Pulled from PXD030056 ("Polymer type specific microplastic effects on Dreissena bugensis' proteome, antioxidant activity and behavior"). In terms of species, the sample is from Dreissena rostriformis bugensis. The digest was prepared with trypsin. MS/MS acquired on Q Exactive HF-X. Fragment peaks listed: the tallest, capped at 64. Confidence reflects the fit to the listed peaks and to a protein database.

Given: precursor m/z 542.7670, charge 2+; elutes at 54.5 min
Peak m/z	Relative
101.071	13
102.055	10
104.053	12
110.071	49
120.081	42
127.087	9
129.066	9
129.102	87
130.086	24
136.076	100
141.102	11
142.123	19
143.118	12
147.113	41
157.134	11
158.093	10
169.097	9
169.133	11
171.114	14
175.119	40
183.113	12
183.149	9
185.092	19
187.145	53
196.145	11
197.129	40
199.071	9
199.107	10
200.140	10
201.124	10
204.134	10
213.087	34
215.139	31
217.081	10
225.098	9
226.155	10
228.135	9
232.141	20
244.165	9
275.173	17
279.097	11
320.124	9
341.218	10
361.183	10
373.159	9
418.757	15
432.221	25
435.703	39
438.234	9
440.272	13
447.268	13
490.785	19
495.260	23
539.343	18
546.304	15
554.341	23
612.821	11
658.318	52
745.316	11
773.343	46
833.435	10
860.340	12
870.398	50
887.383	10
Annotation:
  136.076 immonium Y
  129.102 y1-H2O
  187.145 a2
  658.318 y6
  870.398 y8
  773.343 y7
  147.113 y1
  197.129 b2-H2O
  435.703 y8 2+
  213.087 internal-PD
  215.139 b2
  130.086 y1-NH3
  495.260 y5
  185.092 internal-PD-CO
  275.173 y3
  171.114 internal-TP-CO
  101.071 internal-GA-CO
  279.097 internal-DY
  201.124 y2-NH3
  199.107 internal-TP
  200.140 y2-H2O
  129.066 internal-GA
  438.234 y4
Possible peptides: {"ITPDYGYGAK": "99%"}
Elemental formula: C50H73N11O16
Precursor error: -3.9 ppm
Residues the ladder does not order: I1-T2, G8-A9